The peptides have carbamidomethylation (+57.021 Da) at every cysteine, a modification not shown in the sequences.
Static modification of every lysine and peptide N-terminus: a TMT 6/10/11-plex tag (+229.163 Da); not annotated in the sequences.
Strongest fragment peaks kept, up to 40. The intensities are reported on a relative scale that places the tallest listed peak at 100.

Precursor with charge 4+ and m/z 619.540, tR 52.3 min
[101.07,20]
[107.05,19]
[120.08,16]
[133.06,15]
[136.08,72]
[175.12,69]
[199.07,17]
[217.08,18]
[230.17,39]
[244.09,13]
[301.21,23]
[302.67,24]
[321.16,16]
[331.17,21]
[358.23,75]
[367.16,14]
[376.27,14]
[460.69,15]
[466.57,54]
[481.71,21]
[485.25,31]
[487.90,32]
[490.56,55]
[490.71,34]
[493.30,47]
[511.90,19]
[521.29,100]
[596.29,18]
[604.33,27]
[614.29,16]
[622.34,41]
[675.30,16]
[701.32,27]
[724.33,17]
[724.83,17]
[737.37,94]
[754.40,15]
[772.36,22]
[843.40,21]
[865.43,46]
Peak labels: y1 175.12 | y3 485.25 | y4 614.29 | y5 701.32 | y6 772.36 | y7 843.40 | b1 301.21 | b2 358.23 | b3 521.29 | b4 622.34 | b5 737.37 | b6 865.43 | y2-NH3 321.16 | y4-H2O 596.29 | b4-H2O 604.33 | a3 493.30 | int TD-H2O 199.07 | int TD 217.08 | int DQ 244.09 | immonium Q 101.07 | immonium F 120.08 | immonium Y 136.08 | intact tag 230.17
Possible peptides: {"AGYTDQVVIGM[+15.9949]DVAASEFYR, carrying a potassium ion in place of a proton (+37.956 Da) at an undetermined site": "strong"}
Protein's organism: Mus musculus
Precursor neutral mass: 2474.131 Da

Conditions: This one is from Mus musculus. Sample conditions: strain: C57BL/6 background; material: tibialis anterior muscle; health: mixed: healthy and Duchenne muscular dystrophy models; time: 80 weeks of age; multiplexed genotypes: wild type, mdx, mdx52 (3 mice each); fraction: IEF fraction 13. Digestion enzyme: trypsin. Setup: Q Exactive, HCD.